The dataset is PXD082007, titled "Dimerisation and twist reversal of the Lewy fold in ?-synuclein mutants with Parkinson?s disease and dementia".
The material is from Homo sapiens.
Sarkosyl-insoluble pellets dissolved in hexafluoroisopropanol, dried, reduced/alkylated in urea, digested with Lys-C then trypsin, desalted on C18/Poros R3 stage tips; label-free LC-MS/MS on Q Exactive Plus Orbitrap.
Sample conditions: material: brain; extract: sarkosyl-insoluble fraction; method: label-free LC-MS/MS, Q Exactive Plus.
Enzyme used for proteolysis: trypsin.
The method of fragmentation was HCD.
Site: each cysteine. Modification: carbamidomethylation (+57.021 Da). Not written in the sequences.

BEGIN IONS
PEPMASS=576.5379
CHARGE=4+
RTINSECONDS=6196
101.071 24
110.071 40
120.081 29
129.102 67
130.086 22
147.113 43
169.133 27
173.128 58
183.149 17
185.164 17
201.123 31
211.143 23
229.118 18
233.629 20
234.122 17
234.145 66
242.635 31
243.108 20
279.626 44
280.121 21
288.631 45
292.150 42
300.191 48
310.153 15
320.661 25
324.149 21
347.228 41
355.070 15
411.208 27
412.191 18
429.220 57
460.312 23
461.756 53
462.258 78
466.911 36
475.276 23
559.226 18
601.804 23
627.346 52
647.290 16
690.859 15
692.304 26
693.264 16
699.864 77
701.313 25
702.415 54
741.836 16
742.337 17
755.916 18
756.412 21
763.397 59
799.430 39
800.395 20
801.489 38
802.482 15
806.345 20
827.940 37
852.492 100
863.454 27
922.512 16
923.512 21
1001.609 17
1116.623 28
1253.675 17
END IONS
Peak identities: imm(Q) = 101.071, imm(H) = 110.071, imm(F) = 120.081, y1-H2O = 129.102, y1-NH3 = 130.086, y1 = 147.113, y13³⁺ = 466.911, y11²⁺ = 601.804, y13-H2O²⁺ = 690.859, b6 = 693.264, y13²⁺ = 699.864, y7 = 800.395, b7 = 806.345
Top hit: GCFQAEIVPVTTTVHDDKGTK
Conf.: good, 90%
Also possible: none close
Chemical formula: C99H159N27O34S
Monoisotopic mass: 2302.1263 Da
Matched intensity: 21%
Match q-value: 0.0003
Taxon: Homo sapiens
Measured neutral mass: 2302.122 Da
Order not shown by the fragments: G1-E6, P9-V10, T11-V14, H15-T20